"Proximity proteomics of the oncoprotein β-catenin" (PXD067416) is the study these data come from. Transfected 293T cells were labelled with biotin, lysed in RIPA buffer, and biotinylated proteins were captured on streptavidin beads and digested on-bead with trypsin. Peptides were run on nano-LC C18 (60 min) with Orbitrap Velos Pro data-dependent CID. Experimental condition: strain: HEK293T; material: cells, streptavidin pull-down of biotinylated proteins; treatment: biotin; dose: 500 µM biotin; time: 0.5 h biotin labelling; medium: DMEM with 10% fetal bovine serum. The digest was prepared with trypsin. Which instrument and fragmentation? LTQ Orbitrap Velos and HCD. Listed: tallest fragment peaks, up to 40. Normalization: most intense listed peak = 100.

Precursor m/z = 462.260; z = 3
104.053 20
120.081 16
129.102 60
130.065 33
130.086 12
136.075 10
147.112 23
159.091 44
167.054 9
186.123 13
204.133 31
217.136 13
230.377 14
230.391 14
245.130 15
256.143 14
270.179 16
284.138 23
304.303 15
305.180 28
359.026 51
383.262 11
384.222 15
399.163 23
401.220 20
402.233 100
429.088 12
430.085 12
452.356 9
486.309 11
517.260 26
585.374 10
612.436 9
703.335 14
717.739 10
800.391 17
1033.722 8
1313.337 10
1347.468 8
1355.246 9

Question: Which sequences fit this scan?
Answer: VKIMLPWDPTGK
Conf.: 0.99
Alternatives: -

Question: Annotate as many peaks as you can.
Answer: 104.053 -> Imm-M | 129.102 -> y1-H2O | 130.086 -> y1-NH3 | 147.112 -> y1 | 159.091 -> Imm-W | 186.123 -> y2-H2O | 204.133 -> y2 | 217.136 -> int(IM-CO) | 245.130 -> int(IM) | 256.143 -> int(PW-CO) | 284.138 -> int(PW) | 305.180 -> y3 | 384.222 -> y4-H2O | 399.163 -> int(PWD) | 402.233 -> y4 | 486.309 -> int(KIML) | 517.260 -> y5 | 585.374 -> b5 | 703.335 -> y6 | 800.391 -> y7